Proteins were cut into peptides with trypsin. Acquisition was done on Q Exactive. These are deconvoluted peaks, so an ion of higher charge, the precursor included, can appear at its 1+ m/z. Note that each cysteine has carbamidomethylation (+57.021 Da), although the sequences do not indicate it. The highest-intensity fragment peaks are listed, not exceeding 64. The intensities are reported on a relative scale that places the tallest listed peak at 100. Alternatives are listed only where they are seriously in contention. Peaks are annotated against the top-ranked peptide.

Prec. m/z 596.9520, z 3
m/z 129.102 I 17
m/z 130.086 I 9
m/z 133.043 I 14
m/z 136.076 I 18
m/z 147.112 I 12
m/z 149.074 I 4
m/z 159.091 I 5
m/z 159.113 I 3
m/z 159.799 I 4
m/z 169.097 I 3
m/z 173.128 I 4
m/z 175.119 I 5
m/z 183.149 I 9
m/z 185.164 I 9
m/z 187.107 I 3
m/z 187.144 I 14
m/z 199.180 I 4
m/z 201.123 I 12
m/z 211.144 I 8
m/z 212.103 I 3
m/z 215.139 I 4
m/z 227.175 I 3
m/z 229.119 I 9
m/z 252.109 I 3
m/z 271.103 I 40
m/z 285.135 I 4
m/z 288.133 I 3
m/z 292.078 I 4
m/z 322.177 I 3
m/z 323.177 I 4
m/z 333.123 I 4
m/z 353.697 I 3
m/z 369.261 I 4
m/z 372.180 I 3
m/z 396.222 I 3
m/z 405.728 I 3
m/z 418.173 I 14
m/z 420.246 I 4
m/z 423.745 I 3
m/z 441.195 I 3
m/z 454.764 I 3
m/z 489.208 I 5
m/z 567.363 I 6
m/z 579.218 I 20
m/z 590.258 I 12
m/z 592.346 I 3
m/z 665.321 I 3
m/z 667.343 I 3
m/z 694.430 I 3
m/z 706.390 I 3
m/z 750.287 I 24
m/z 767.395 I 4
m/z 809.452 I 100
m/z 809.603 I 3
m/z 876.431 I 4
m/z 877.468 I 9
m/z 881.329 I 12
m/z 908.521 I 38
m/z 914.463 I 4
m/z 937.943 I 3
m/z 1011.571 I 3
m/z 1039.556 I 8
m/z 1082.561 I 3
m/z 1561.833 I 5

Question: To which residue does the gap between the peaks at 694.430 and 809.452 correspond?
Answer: A difference of 115.022 is observed; it matches aspartate (D), residue mass 115.027.

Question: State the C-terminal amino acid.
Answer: The residue is aspartate (D).

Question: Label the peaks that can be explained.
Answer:
y2 +HD: 271.10
y3 +F: 418.17
y4 +A: 489.21
y5 +T: 590.26
y6 +C: 750.29
y7 +M: 881.33
b3 +LVR: 369.26
b6 +PEV: 694.43
b7 +D: 809.45
b8 +V: 908.52
b8^2: 454.76
b9 +M: 1039.56
b7-H2O^2: 396.22
a2: 185.16
a9: 1011.57
internal EV-CO: 201.12
internal EV: 229.12
internal FH: 285.14
internal MC: 292.08
internal CTA: 333.12
internal PEVD: 441.20
immonium C(cam): 133.04

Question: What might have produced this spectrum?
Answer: {"LVRPEVDVMCTAFHD": "99%"}

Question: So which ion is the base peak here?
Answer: m/z: 809.452 | Ion: b7 | Description: the first 7 residues (LVRPEVD), charge 1+

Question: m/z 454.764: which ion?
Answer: The identity of the m/z 454.764 peak is b8^2: the first 8 residues (LVRPEVDV), charge 2+.